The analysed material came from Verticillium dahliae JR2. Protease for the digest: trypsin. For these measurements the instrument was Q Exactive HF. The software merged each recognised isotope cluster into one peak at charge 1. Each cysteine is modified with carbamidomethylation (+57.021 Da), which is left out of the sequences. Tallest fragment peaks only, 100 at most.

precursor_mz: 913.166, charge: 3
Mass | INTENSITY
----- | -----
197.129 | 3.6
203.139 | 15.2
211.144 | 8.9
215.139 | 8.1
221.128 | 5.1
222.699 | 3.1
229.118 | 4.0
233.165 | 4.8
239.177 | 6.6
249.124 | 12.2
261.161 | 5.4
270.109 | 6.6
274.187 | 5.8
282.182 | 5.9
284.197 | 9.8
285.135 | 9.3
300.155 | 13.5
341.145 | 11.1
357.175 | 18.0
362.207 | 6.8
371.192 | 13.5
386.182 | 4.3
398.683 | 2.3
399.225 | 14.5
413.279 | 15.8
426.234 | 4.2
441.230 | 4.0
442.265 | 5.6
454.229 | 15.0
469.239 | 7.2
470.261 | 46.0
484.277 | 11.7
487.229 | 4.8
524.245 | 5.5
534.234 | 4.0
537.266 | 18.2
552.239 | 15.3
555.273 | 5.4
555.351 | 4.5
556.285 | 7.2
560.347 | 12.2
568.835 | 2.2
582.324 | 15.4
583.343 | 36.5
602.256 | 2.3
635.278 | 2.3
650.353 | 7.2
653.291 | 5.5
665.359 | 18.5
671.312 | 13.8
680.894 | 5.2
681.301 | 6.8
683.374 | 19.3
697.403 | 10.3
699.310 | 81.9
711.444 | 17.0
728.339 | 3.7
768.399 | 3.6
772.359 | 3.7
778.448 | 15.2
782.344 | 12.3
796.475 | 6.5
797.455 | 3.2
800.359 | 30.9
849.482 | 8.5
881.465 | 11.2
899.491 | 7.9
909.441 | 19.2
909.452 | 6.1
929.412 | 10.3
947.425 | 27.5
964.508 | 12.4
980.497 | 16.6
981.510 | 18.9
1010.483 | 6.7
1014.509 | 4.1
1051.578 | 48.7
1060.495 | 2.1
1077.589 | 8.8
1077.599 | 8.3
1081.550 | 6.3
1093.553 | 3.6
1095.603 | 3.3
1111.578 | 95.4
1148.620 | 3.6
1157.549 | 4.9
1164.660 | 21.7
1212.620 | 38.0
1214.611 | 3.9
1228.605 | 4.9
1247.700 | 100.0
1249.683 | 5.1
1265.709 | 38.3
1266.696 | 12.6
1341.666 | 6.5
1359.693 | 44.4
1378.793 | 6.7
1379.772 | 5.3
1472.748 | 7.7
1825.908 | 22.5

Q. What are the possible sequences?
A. VAIDALKPGDAITIFTPDTTHFPIAL (99%)

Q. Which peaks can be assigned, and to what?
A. 1247.700 b13-H2O; 1111.578 y10; 699.310 int. PDTTHF; 1051.578 b11; 470.261 b5; 1359.693 y12; 1265.709 b13; 1212.620 y11; 583.343 b6; 1164.660 b12; 357.175 int. GDAI; 711.444 b7; 413.279 y4; 552.239 int. PDTTH; 203.139 y2; 454.229 int. PGDAI; 399.225 b4; 300.155 int. AID; 371.192 int. AIDA; 249.124 int. FT; 560.347 y5; 341.145 int. PGDA; 697.403 y6; 284.197 b3; 285.135 int. HF; 211.144 int. PI; 215.139 int. IT; 899.491 y8; 362.207 int. TIF; 1378.793 b14; 270.109 int. PGD; 282.182 int. PIA; 442.265 a5; 555.273 int. PGDAIT; 261.161 int. IF; 680.894 b14-H2O++; 221.128 int. FT-CO; 487.229 int. TTHF; 233.165 int. IF-CO; 555.351 a6; 386.182 int. THF; 229.118 int. ID; 197.129 int. IT-H2O